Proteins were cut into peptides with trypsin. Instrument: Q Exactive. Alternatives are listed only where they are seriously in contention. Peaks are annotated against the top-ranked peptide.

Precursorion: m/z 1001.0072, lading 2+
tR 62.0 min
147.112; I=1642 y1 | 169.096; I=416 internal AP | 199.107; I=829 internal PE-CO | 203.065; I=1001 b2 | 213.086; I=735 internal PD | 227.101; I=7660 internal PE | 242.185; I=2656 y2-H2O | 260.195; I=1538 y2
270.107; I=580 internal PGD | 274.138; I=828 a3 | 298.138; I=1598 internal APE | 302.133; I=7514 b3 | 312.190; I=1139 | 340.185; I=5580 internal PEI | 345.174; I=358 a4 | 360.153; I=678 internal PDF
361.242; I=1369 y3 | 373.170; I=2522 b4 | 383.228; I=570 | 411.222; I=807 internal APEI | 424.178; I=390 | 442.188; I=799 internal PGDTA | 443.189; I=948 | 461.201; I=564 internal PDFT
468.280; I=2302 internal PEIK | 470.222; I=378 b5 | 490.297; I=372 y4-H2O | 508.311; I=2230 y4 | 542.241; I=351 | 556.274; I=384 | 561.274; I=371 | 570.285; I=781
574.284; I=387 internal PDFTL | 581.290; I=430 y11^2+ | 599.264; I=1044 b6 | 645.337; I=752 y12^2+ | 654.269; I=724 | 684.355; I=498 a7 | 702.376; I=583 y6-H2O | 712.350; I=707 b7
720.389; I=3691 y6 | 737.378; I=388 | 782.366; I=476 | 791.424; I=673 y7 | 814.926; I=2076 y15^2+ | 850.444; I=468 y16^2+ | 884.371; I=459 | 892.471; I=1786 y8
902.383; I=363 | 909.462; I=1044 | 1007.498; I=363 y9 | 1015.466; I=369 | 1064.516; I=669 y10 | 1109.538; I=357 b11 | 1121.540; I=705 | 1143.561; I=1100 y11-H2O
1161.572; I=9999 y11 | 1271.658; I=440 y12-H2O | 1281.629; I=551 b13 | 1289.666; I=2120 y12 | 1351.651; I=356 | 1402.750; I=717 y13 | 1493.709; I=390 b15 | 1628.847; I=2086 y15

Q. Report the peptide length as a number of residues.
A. 19 amino acid residues.

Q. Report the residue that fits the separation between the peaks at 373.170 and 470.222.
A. The gap comes to 97.052. The residue that fits is proline (P), residue mass 97.053.

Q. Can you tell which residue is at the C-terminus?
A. Lysine (K)

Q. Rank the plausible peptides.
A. SDVAPEIKPGDTAPDFTLK
Estimated probability: 99%

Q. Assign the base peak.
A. Ion y11 is the peak at m/z 1161.572: the last 11 residues (PGDTAPDFTLK), charge 1+.